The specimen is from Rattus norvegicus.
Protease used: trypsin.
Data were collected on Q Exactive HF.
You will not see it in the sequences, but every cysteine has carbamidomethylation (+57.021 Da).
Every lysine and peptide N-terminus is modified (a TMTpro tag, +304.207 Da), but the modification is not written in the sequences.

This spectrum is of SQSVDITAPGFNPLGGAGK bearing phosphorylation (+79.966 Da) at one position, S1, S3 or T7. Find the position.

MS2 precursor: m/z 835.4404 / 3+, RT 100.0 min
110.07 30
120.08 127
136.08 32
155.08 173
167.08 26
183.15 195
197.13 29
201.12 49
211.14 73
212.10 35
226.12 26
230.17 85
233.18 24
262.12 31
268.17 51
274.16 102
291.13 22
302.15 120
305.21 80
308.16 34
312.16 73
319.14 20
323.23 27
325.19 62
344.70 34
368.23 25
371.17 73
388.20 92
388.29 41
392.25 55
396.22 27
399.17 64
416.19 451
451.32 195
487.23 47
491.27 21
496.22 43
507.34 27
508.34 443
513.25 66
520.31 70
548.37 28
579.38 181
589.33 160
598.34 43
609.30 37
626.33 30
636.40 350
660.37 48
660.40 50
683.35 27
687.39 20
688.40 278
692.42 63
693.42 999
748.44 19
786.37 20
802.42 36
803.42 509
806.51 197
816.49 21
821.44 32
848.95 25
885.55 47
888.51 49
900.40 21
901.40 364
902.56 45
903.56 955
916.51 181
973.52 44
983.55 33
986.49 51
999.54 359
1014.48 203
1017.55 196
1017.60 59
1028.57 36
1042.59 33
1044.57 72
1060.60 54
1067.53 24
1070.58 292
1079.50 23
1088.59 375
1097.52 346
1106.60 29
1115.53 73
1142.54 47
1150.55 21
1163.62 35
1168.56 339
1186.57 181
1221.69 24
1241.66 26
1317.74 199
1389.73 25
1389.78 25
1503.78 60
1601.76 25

So it is S3: SQS[Phospho]VDITAPGFNPLGGAGK. On the basis of b1 at 392.25 and b2 at 520.31, the site that fits is S3, not S1. b4 at 786.37, b5 at 901.40 and b6 at 1014.48 will fit S3 but will not fit T7.

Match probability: 0.99
Fragment annotation:
693.42 y5
903.56 y7
803.42 b5-H3PO4
416.19 PGFN internal
508.34 y2
1088.59 b8-H3PO4
901.40 b5
636.40 y4
1097.52 b7-H2O
1168.56 b8-H2O
688.40 b4-H3PO4
1014.48 b6
806.51 y6
1017.55 b7-H3PO4
183.15 PL-CO internal
451.32 y1
579.38 y3
916.51 b6-H3PO4
1186.57 b8
155.08 PG internal
589.33 b3-H3PO4
120.08 imm. F
302.15 PGF internal
305.21 cleaved tag
211.14 PL internal
1115.53 b7
520.31 b2
513.25 PGFNP internal
325.19 NPL internal
1503.78 b12-H3PO4
1017.60 y8
392.25 b1
986.49 a6
268.17 PLG internal
212.10 NP internal
262.12 FN internal
626.33 PGFNPL internal
396.22 PLGGA internal
226.12 APG internal
1389.73 b11-H3PO4
1601.76 b12
1389.78 y12
1221.69 y10
319.14 GFN internal
786.37 b4